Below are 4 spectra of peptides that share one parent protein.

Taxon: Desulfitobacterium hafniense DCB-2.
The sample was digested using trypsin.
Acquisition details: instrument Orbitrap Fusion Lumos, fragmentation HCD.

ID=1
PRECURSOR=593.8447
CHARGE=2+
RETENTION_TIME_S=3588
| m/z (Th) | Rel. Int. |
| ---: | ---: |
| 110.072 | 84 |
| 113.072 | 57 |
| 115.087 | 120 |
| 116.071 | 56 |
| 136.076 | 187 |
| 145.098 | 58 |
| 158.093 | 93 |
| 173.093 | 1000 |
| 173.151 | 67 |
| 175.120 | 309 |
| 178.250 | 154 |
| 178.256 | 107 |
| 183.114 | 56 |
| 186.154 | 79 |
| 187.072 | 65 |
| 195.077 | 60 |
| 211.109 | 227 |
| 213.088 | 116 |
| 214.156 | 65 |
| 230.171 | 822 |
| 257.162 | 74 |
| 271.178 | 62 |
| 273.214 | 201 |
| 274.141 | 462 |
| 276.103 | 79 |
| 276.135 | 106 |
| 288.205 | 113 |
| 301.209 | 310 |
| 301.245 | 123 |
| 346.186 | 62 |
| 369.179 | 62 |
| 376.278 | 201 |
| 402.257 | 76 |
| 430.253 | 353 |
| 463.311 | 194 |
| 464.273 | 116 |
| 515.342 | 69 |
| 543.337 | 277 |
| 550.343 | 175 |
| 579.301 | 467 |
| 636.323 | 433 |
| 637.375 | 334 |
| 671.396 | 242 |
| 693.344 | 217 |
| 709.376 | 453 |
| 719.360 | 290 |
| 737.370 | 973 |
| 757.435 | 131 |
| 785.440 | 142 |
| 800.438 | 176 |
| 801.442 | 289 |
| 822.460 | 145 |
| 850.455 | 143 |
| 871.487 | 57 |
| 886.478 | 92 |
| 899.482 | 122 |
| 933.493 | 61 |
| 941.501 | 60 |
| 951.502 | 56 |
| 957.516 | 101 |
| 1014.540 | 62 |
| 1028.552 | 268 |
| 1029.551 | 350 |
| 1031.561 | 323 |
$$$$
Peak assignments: 175.12 [y1 +R], 288.21 [y2 +L], 757.44 [y6], 886.48 [y7 +E], 301.21 [b1 +(tmt)-A], 430.25 [b2 +E], 543.34 [b3 +I], 671.40 [b4 +Q], 785.44 [b5 +N], 899.48 [b6 +N], 158.09 [y1-17], 271.18 [y2-17], 273.21 [a1], 402.26 [a2], 515.34 [a3], 871.49 [a6], 230.17 [intact tag]
Top hit: (tmt)-AEIQNNLR [99%]

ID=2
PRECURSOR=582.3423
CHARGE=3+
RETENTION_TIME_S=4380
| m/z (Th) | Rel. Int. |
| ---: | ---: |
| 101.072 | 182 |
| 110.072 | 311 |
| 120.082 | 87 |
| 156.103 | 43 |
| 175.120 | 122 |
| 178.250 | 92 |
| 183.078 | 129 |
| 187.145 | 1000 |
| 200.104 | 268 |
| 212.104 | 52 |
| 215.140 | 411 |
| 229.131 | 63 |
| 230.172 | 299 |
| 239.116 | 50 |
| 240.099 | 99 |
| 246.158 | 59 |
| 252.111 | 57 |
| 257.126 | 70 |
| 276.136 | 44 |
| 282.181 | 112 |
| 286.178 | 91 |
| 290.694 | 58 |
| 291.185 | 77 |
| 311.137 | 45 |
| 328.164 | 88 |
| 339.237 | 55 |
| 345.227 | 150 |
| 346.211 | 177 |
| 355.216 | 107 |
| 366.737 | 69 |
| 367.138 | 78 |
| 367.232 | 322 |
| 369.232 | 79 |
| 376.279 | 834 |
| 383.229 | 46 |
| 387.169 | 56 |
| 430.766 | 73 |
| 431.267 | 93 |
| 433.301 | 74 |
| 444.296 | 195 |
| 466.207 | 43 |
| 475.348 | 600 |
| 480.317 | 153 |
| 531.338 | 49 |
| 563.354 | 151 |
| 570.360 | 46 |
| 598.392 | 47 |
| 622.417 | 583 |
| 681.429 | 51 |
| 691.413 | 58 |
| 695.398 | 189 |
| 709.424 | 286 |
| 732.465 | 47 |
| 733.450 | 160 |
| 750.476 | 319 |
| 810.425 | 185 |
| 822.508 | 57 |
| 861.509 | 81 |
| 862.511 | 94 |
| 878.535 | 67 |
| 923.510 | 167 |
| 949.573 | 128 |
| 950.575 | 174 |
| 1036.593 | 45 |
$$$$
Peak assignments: 175.12 [y1 +R], 246.16 [y2 +A], 345.23 [y3 +V], 444.30 [y4 +V], 695.40 [y6 +NH], 810.43 [y7 +D], 923.51 [y8 +L], 1036.59 [y9 +I], 367.23 [b1 +(tmt)-H], 480.32 [b2 +L], 291.19 [b3(2+) +T], 709.42 [b4 +Q], 355.22 [b4(2+)], 822.51 [b5 +I], 229.13 [y2-17], 563.35 [b3-18], 282.18 [b3-18(2+)], 691.41 [b4-18], 346.21 [b4-18(2+)], 339.24 [a1], 681.43 [a4], 367.14 [DNH internal], 466.21 [DNHV internal], 101.07 [immonium Q], 110.07 [immonium H], 230.17 [intact tag]
Top hit: (tmt)-HLTQILDNHVVAR [99%]

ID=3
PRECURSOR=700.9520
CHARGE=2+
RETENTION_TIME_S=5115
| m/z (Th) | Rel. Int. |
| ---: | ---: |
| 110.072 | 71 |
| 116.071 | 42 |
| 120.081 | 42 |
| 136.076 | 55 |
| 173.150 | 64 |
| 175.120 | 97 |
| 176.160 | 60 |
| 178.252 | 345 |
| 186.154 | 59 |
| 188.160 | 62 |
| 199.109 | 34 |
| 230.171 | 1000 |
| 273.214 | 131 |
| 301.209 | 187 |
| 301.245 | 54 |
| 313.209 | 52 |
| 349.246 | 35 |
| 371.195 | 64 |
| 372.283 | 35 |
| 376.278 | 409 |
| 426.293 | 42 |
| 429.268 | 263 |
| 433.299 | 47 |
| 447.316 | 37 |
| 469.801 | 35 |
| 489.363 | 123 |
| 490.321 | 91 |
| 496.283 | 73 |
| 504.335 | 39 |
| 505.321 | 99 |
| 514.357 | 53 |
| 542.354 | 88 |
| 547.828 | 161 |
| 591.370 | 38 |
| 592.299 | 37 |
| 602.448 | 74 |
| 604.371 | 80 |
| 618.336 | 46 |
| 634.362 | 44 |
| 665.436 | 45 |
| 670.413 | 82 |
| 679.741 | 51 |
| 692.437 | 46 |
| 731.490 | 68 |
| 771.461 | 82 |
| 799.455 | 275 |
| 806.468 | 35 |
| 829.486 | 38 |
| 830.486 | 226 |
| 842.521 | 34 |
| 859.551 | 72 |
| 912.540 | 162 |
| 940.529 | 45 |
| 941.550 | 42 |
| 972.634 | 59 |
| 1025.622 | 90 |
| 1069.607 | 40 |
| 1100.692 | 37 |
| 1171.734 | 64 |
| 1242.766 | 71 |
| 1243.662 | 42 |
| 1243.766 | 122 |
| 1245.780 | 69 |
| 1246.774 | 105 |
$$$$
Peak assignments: 376.28 [y1 +K(tmt)], 489.36 [y2 +I], 602.45 [y3 +I], 731.49 [y4 +E], 859.55 [y5 +Q], 972.63 [y6 +I], 1100.69 [y7 +Q], 301.21 [b1 +(tmt)-A], 429.27 [b2 +Q], 542.35 [b3 +I], 670.41 [b4 +Q], 799.46 [b5 +E], 912.54 [b6 +I], 1025.62 [b7 +I], 842.52 [y5-17], 273.21 [a1], 514.36 [a3], 771.46 [a5], 692.44 [precursor-17(2+)], 371.20 [IQE internal], 230.17 [intact tag]
Top hit: (tmt)-AQIQEIIK(tmt) [99%]

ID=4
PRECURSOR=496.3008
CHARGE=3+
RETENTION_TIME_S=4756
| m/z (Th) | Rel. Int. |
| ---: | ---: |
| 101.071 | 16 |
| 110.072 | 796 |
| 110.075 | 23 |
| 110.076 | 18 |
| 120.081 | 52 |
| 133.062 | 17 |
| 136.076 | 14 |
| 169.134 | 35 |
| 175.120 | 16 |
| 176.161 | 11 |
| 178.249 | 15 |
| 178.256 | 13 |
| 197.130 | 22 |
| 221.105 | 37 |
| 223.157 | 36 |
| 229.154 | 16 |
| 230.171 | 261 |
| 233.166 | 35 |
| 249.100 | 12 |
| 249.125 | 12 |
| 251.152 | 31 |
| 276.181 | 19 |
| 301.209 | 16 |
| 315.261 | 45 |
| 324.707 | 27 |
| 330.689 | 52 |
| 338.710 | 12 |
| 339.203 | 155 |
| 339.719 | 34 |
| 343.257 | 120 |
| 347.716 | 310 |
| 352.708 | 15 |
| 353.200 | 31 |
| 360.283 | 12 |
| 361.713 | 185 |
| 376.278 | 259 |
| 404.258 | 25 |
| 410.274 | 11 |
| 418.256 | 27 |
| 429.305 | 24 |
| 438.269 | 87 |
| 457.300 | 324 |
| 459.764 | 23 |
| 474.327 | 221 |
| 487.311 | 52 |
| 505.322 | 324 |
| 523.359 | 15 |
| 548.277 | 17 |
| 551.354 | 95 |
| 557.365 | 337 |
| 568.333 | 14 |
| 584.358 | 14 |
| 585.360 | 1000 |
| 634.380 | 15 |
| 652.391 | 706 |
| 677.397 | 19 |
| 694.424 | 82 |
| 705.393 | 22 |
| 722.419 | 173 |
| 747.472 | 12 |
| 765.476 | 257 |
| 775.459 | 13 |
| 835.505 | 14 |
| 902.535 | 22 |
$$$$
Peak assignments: 376.28 [y1 +K(tmt)], 505.32 [y2 +E], 652.39 [y3 +F], 765.48 [y4 +L], 902.54 [y5 +H], 343.26 [b1 +(tmt)-L], 457.30 [b2 +N], 585.36 [b3 +Q], 722.42 [b4 +H], 361.71 [b4(2+)], 835.51 [b5 +L], 418.26 [b5(2+)], 487.31 [y2-18], 634.38 [y3-18], 747.47 [y4-18], 568.33 [b3-17], 705.39 [b4-17], 352.71 [b4-18(2+)], 353.20 [b4-17(2+)], 315.26 [a1], 429.31 [a2], 557.37 [a3], 694.42 [a4], 223.16 [HL-28 internal], 251.15 [HL internal], 101.07 [immonium Q], 110.07 [immonium H], 120.08 [immonium F], 230.17 [intact tag]
Top hit: (tmt)-LNQHLFEK(tmt) [99%]

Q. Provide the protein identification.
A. Diguanylate cyclase/phosphodiesterase with PAS/PAC sensor(S) (Dhaf_2313, B8FTB0).

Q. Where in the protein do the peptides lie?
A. LNQHLFEK (490-497), AQIQEIIK (567-574), HLTQILDNHVVAR (619-631), AEIQNNLR (727-734).

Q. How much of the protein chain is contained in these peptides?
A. They cover 37 of 981 residues (4%).